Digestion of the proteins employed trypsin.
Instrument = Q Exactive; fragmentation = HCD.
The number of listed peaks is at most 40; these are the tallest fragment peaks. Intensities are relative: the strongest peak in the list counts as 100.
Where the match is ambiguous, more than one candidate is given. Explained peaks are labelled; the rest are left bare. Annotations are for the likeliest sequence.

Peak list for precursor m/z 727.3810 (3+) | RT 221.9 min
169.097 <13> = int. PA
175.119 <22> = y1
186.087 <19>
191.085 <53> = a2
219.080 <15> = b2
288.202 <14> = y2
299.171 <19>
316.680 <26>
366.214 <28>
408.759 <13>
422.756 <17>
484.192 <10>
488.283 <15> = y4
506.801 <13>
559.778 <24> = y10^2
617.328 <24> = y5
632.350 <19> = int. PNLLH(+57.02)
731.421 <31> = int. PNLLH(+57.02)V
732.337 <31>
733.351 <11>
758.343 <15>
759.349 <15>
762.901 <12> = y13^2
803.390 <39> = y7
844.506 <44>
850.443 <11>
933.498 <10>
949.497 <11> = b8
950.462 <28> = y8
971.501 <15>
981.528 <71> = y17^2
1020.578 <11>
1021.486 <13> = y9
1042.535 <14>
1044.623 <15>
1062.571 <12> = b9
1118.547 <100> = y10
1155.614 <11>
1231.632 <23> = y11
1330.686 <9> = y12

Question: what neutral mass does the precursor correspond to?
The calculation (m/z − 1.00728) × 3 returns 2179.121 Da.

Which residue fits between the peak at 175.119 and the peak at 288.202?
The separation is 113.083, consistent with leucine or isoleucine (L/I) at residue mass 113.084.

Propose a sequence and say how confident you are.
SMPNLLH(+57.02)VLPAFADEAELR, probability 0.90

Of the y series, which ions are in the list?
y1, y2, y4, y5, y7, y8, y9, y10, y11, y12, y13 and y17.

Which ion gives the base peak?
m/z 1118.547 corresponds to y10, i.e. the last 10 residues (PAFADEAELR), charge 1+.